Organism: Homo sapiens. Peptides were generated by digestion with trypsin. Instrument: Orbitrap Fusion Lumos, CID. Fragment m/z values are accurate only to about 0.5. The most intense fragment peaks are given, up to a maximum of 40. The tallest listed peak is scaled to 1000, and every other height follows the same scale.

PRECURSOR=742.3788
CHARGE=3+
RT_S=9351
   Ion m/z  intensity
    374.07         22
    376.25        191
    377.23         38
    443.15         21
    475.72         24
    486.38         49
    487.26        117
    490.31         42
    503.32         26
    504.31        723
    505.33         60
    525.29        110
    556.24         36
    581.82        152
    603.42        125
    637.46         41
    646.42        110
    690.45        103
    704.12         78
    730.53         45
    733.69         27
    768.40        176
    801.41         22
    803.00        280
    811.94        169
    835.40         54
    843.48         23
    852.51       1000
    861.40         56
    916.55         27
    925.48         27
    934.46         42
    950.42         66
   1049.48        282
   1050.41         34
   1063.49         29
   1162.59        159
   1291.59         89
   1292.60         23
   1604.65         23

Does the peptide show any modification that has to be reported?
Yes, it has a TMT 6/10/11-plex tag on the N-terminus, carbamidomethylation on C3 and a TMT 6/10/11-plex tag on K15.

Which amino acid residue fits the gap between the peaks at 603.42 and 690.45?
Delta = 87.03; match: serine (S) (residue mass 87.03).

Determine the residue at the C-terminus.
Lysine (K)

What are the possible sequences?
1. [TMT6plex]-SNC[Carbamidomethyl]IMDVLEDESVQK[TMT6plex] (confidence 99%)

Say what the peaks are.
376.25 = y(1) | 377.23 = y(1) 13C | 475.72 = b(6)++ | 486.38 = y(2)-H2O | 487.26 = y(2)-NH3 | 504.31 = y(2) | 505.33 = y(2) 13C | 525.29 = b(7)++ | 581.82 = b(8)++ | 603.42 = y(3) | 637.46 = b(9)-H2O++ | 646.42 = b(9)++ | 690.45 = y(4) | 768.40 = b(11)++ | 801.41 = y(5)-H2O | 803.00 = b(12)-H2O++ | 811.94 = b(12)++ | 835.40 = b(5) | 852.51 = b(13)-H2O++ | 861.40 = b(13)++ | 925.48 = b(14)++ | 934.46 = y(6) | 950.42 = b(6) | 1049.48 = b(7) | 1050.41 = b(7) 13C | 1063.49 = y(7) | 1162.59 = b(8) | 1291.59 = b(9) | 1292.60 = b(9) 13C | 1604.65 = b(12)-H2O

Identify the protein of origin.
Outer kinetochore KNL1 complex subunit KNL1 (KNL1, Q8NG31), residues 847 to 861.

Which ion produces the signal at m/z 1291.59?
Peak m/z 1291.59 -> b(9): the first 9 residues (SNCIMDVLE), charge 1+.

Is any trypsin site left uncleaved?
It has none.